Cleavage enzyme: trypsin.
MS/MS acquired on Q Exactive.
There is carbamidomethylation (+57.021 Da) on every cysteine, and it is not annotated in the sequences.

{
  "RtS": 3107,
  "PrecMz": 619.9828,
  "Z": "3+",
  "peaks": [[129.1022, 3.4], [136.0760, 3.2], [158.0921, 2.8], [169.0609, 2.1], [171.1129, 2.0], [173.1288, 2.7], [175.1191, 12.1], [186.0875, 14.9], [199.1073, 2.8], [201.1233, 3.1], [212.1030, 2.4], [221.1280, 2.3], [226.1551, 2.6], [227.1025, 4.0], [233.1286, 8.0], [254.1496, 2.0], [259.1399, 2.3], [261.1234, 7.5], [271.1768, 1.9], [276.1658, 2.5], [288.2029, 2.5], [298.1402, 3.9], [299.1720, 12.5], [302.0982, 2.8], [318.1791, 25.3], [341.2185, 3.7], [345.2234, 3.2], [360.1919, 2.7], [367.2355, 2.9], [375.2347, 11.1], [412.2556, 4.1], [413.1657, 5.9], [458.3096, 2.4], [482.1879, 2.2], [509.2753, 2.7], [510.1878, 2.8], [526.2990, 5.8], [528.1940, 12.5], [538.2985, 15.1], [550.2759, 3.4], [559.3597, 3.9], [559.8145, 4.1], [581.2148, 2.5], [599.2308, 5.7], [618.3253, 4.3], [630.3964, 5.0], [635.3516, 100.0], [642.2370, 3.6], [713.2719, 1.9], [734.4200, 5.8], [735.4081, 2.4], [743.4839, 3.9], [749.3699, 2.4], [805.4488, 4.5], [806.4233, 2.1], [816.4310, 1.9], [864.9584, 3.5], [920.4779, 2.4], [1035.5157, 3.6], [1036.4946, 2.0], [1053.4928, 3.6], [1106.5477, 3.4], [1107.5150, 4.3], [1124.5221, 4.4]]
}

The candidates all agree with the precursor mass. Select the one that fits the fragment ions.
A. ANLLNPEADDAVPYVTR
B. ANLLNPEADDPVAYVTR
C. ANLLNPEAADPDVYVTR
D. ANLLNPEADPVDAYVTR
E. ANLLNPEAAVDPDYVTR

(A)
How many b and y ions match? 16 for A, 13 for B, 10 for C, 11 for D and 10 for E.

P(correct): 0.99
Interpreted peaks:
immonium Y: 136.08
a2: 158.09
b2-NH3: 169.06
internal-AV: 171.11
internal-VT-CO: 173.13
y1: 175.12
b2: 186.09
internal-PE-CO: 199.11
internal-VT: 201.12
internal-NP: 212.10
internal-PE: 227.10
internal-PY-CO: 233.13
y2-NH3: 259.14
internal-PY: 261.12
a3: 271.18
y2: 276.17
internal-PEA: 298.14
b3: 299.17
internal-ADD: 302.10
y5++: 318.18
internal-NLL: 341.22
internal-VPY: 360.19
y3: 375.23
b4: 412.26
internal-PEAD: 413.17
b5-NH3: 509.28
b5: 526.30
internal-PEADD: 528.19
y4: 538.30
internal-PEADDA: 599.23
y5-NH3: 618.33
y5: 635.35
y6: 734.42
y8: 920.48
y9: 1035.52
b10: 1053.49
y10: 1106.55
b11: 1124.52